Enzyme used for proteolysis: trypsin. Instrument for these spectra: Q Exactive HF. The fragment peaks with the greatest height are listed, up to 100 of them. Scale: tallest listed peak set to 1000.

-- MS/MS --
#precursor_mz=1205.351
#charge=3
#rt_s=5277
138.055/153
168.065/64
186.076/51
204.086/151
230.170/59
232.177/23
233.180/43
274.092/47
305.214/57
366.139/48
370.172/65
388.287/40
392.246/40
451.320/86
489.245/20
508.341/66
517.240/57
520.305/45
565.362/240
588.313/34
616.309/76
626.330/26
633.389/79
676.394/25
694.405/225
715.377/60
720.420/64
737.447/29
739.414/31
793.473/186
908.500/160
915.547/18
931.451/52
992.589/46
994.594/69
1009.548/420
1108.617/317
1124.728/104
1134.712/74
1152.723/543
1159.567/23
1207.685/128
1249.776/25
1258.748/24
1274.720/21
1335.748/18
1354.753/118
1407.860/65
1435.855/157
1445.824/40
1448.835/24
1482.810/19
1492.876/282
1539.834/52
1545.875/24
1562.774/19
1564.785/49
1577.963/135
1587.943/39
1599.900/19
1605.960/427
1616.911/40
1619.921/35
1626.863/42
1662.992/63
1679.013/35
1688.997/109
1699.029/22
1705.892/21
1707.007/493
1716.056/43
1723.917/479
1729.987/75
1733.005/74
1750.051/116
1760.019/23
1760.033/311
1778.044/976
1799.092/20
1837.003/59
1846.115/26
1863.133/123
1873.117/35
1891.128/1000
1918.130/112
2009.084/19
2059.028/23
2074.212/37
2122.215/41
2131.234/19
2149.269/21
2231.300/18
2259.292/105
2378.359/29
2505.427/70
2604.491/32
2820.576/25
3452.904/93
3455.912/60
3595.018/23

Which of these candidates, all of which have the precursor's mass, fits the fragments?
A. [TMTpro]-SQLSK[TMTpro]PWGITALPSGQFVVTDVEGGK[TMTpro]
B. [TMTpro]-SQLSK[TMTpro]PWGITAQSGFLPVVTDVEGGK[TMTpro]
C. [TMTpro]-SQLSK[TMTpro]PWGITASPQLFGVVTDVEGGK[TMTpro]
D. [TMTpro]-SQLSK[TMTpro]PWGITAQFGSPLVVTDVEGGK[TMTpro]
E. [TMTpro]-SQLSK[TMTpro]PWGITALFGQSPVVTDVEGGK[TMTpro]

A
b and y ion matches: 29 for A, 22 for B, 22 for C, 22 for D and 24 for E.

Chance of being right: 99%
Annotation: y(1) = 451.320 | y(2) = 508.341 | y(3) = 565.362 | y(4) = 694.405 | y(5) = 793.473 | y(6) = 908.500 | y(7) = 1009.548 | y(8) = 1108.617 | y(9) = 1207.685 | y(10) = 1354.753 | y(11) = 1482.810 | y(12) = 1539.834 | y(13) = 1626.863 | y(14) = 1723.917 | y(15) = 1837.003 | y(17) = 2009.084 | b(1) = 392.246 | b(2) = 520.305 | b(3) = 633.389 | b(4) = 720.420 | b(5) = 1152.723 | b(6) = 1249.776 | b(7) = 1435.855 | b(8) = 1492.876 | b(9) = 1605.960 | b(10) = 1707.007 | b(11) = 1778.044 | b(12) = 1891.128 | b(13)++ = 994.594 | y(4)-H2O = 676.394 | b(5)-H2O = 1134.712 | b(9)-H2O = 1587.943 | b(10)-H2O = 1688.997 | b(11)-H2O = 1760.033 | b(12)-H2O = 1873.117 | a(5) = 1124.728 | a(7) = 1407.860 | a(9) = 1577.963 | a(10) = 1679.013 | a(11) = 1750.051 | a(12) = 1863.133 | int. PSGQ = 370.172 | int. PSGQF = 517.240 | int. PSGQFV = 616.309 | int. PWGITA = 626.330 | tag ion = 305.214